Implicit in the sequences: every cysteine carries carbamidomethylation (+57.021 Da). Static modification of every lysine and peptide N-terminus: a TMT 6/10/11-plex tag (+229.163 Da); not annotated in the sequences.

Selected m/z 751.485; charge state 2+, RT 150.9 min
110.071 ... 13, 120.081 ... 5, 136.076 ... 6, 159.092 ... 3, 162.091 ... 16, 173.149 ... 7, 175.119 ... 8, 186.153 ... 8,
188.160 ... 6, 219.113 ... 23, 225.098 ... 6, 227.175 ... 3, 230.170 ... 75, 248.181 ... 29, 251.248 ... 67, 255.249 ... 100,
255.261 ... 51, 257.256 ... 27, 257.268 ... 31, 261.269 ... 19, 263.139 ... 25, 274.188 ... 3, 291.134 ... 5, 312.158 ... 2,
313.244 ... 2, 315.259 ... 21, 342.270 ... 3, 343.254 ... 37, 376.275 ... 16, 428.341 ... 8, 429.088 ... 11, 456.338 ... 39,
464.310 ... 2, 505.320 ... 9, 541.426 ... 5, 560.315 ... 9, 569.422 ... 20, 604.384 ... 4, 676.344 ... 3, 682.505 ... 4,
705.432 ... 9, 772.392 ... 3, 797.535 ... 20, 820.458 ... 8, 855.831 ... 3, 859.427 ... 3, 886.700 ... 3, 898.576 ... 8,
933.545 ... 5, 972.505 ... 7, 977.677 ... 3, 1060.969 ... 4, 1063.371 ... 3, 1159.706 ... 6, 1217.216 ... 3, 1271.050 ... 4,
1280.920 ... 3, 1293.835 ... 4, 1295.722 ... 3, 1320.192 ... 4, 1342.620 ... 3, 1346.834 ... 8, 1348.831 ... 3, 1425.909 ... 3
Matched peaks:
376.275 → y1
505.320 → y2
604.384 → y3
705.432 → y4
820.458 → y5
933.545 → y6
1159.706 → y8
343.254 → b1
456.338 → b2
569.422 → b3
682.505 → b4
797.535 → b5
898.576 → b6
315.259 → a1
428.341 → a2
541.426 → a3
230.170 → cleaved tag
Leading candidate: LLLLDTVEK (prob. 0.99)
Modifications: only the fixed ones; Chemical formula: C64[13C]8H126N12[15N]2O19; Calculated monoisotopic mass: 1500.9533 Da; Bond coverage: 8 of 8; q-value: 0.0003; Source protein: Spectrin beta chain (A0A3Q2GIH4); Residues: 1815-1823; Protein's organism: Cyprinodon variegatus; Order not shown by the fragments: none

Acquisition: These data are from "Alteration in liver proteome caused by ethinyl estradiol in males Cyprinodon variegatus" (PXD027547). Organism of origin: Cyprinodon variegatus. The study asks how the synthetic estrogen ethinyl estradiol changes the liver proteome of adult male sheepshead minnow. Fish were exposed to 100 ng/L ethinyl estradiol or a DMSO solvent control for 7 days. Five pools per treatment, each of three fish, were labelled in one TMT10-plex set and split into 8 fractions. Experimental condition: run type: fraction series; material: liver; sex: male; TMT mix: 5 ethinyl estradiol 100 ng/L pools and 5 solvent control (DMSO) pools; time: 7 days exposure. The peptides result from digestion with trypsin. Which instrument? LTQ Orbitrap Elite.